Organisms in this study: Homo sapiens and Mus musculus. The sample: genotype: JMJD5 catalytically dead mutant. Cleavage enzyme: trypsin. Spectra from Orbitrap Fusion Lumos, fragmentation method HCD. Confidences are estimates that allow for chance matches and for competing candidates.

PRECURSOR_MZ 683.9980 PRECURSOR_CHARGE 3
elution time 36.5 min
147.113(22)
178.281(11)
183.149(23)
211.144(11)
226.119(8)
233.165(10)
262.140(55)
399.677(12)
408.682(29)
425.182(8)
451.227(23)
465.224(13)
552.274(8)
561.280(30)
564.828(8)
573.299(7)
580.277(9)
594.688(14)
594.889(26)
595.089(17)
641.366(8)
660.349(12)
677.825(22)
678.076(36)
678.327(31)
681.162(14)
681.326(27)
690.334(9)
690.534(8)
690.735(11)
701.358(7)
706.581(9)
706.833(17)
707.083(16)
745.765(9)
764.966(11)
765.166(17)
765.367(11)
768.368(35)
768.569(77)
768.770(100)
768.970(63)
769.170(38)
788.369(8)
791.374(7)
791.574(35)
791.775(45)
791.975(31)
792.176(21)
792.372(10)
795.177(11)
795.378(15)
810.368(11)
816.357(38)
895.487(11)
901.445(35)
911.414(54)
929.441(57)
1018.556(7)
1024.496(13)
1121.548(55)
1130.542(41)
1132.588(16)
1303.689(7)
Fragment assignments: none made
Proposed sequence: no peptide assigned